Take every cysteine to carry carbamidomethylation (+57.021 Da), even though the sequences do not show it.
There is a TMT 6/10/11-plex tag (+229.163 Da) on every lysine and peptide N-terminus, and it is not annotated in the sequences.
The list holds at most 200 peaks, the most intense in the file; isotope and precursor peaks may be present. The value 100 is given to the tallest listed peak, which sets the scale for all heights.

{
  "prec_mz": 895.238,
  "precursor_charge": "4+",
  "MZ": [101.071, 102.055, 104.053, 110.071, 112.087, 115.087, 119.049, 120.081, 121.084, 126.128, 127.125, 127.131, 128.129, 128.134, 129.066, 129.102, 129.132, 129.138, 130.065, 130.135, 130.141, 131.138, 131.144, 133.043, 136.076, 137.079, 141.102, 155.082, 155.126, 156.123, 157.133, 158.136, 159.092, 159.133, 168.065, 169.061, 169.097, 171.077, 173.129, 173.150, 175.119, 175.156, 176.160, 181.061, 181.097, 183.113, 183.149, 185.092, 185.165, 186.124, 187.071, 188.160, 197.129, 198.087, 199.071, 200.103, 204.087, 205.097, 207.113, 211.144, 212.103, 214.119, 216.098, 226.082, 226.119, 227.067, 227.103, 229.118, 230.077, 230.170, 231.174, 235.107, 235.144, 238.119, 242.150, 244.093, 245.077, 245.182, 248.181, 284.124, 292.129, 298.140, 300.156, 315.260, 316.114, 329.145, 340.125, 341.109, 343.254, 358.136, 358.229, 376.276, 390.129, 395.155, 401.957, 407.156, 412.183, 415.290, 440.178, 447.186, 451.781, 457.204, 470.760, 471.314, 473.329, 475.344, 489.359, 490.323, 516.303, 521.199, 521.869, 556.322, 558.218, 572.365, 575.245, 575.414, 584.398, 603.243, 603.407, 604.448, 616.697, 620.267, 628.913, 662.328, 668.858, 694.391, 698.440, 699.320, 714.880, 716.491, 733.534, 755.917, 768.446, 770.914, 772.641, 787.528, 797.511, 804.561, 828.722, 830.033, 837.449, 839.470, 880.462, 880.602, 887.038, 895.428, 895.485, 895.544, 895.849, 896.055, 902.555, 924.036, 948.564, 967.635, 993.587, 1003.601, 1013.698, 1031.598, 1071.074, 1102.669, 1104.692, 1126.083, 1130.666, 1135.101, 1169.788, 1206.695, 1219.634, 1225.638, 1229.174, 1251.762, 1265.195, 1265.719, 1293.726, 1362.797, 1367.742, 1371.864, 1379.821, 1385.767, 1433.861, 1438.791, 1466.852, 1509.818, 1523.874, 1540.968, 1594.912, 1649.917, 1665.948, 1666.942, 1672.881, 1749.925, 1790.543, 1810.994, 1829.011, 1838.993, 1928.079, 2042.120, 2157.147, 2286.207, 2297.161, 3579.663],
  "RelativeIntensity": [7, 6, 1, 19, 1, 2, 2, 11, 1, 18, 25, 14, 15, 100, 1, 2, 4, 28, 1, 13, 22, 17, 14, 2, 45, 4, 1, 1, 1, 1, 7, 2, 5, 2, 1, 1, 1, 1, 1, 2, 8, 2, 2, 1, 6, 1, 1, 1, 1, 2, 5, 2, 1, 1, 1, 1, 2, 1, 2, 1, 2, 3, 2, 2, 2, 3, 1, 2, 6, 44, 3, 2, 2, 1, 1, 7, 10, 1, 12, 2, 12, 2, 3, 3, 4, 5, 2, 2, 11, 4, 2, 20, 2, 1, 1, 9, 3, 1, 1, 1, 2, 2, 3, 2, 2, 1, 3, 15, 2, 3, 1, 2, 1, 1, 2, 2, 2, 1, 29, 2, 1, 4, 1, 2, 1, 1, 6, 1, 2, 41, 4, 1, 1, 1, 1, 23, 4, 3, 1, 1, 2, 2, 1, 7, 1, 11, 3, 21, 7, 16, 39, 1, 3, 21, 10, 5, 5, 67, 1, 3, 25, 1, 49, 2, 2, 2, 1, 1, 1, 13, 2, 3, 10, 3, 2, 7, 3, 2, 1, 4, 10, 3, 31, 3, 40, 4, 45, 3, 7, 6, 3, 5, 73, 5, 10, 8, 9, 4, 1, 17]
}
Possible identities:
1. LFLLADEVYQDNVYAAGSQFHSFKK (confidence 99%)
Elemental formula: C159[13C]12H256N35[15N]3O45; Calculated mass: 3576.9225 Da; Share of listed intensity explained: 77%; Bonds covered: 24 of 24; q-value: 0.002; Organism: Homo sapiens; Neutral mass: 3576.923 Da; Stretches of unproven order: none
Annotated peaks:
tag reporter 128.13
y12 1829.01
b7 1031.60
b8 1130.67
imm(Y) 136.08
y11 1665.95
tag ion 230.17
b4 716.49
y10 1594.91
b6 902.56
y9 1523.87
b3 603.41
tag reporter 129.14
tag reporter 127.13
y5 1104.69
b5 787.53
tag reporter 130.14
y4 967.64
y1 376.28
imm(H) 110.07
tag reporter 126.13
tag reporter 131.14
tag reporter 128.13
b2 490.32
tag reporter 131.14
tag reporter 127.13
tag reporter 130.14
y6 1251.76
internal YQ 292.13
b1 343.25
imm(F) 120.08
y8 1466.85
b9 1293.73
y13 1928.08
internal DE 245.08
internal YQD 407.16
y15 2157.15
y14 2042.12
y3 880.60
imm(Q) 101.07
internal QD 244.09
imm(E) 102.06
internal DN 230.08
b13 1749.93
internal AD 187.07
a7 1003.60
y12-H2O 1810.99
internal DNV 329.15
internal QDN 358.14
internal ADE 316.11
tag reporter 129.13
imm(Y) isotope 137.08
y2 733.53
a8 1102.67
tag ion isotope 231.17
internal LAD 300.16
y7-NH3 1362.80
internal YQDN 521.20
y11 isotope 1666.94
y7 1379.82
internal NV 214.12
internal DE-H2O 227.07
a1 315.26
internal YA-CO 207.11
internal YA 235.11
internal SQ 216.10
internal QDNV 457.20
a3 575.41
internal NV-CO 186.12
internal EV 229.12
internal AG 129.07
internal SQ-H2O 198.09
y2+++ 245.18
imm(F) isotope 121.08
internal AAG 200.10

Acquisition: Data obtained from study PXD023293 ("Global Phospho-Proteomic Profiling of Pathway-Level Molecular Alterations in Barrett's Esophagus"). Source organism: Homo sapiens. The sample: material: esophageal biopsy; multiplexed: Barrett's esophagus, paired adjacent normal and non-Barrett's control biopsies. Peptides were generated by digestion with trypsin. MS used: Q Exactive HF-X. Fragment m/z values are singly charged equivalents where a charge could be assigned, and as recorded otherwise.